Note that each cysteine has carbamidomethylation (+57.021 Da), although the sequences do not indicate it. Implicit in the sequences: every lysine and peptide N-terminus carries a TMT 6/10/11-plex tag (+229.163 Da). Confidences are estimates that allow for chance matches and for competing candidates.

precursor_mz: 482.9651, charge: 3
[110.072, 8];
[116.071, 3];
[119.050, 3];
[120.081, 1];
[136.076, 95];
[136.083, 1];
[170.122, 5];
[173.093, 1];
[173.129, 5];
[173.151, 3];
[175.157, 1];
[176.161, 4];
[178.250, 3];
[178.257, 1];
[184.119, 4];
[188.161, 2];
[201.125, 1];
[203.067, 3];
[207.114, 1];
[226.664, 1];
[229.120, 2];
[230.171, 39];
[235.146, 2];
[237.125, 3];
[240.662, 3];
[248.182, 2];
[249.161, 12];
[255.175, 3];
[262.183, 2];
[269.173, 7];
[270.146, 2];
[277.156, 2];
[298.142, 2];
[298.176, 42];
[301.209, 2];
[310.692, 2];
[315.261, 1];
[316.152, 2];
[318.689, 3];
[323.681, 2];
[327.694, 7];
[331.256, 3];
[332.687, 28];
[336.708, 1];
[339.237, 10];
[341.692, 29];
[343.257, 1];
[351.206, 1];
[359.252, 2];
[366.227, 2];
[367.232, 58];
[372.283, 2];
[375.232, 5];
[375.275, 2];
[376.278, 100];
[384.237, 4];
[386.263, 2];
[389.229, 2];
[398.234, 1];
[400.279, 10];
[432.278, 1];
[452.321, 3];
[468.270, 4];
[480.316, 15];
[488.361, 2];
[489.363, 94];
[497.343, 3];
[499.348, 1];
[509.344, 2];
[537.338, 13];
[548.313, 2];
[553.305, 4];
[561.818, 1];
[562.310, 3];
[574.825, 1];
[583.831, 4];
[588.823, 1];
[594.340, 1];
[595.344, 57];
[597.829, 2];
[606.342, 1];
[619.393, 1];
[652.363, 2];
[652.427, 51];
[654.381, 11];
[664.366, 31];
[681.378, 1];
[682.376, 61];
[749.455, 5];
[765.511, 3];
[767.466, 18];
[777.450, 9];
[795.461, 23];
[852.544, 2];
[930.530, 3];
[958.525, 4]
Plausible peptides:
1. HLDSLYLK, probability 99%
Modified residues: only the fixed ones
Chemical formula: C62[13C]8H113N13[15N]2O17
Protein's organism: Desulfitobacterium hafniense
Neutral mass: 1445.873 Da
Order not shown by the fragments: none
Peak labels:
110.072	imm. H
136.076	imm. Y
173.129	int SL-CO
184.119	b1^2
201.125	int SL
203.067	int DS
229.120	int LD
230.171	whole tag
240.662	b2^2
249.161	int LY-CO
277.156	int LY
298.142	int LDS-H2O
298.176	b3^2
316.152	int LDS
332.687	b4-H2O^2
339.237	a1
341.692	b4^2
359.252	y1-NH3
367.232	b1
376.278	y1
389.229	b5-H2O^2
398.234	b5^2
452.321	a2
480.316	b2
489.363	y2
595.344	b3
652.427	y3
654.381	a4
664.366	b4-H2O
682.376	b4
765.511	y4
767.466	a5
777.450	b5-H2O
795.461	b5
852.544	y5
930.530	a6
958.525	b6

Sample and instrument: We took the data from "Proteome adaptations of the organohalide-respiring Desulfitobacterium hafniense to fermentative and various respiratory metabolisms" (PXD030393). The material is from Desulfitobacterium hafniense DCB-2. Conditions of this sample: strain: DCB-2; material: cells; extract: OFF-Gel peptide fraction; fraction: 09. For digestion, trypsin was used. Data were collected with HCD fragmentation on Orbitrap Fusion Lumos.